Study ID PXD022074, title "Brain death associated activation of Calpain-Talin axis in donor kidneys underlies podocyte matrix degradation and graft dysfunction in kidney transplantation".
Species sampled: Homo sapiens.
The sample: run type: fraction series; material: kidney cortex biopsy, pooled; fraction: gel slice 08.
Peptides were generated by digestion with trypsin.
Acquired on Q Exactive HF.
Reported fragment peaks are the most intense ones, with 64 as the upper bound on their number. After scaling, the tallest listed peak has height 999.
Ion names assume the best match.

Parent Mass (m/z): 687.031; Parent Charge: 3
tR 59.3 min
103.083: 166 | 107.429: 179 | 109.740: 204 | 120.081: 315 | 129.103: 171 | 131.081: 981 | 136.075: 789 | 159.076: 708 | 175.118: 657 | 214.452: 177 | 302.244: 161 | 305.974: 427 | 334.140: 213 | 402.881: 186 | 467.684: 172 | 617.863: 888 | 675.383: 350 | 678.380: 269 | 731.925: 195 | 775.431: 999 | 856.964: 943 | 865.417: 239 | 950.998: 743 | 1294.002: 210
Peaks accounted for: 175.118 (y1); 617.863 (y11++); 675.383 (y12++); 731.925 (y13++); 775.431 (y14++); 856.964 (y15++); 950.998 (y17++); 159.076 (b2); 131.081 (a2); 136.075 (imm. Y)
Proposed sequence: SASTYSLDILYSGSGILRR (90%)
Elemental formula: C90H147N25O30
Share of listed intensity explained: 70%
Bonds covered: 7 of 18
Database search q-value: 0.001
Protein match: Microsomal triglyceride transfer protein large subunit (MTTP, P55157)
Protein's organism: Homo sapiens
Precursor neutral mass: 2058.071 Da
Order not shown by the fragments: S1-A2, S3-T4, I9-R18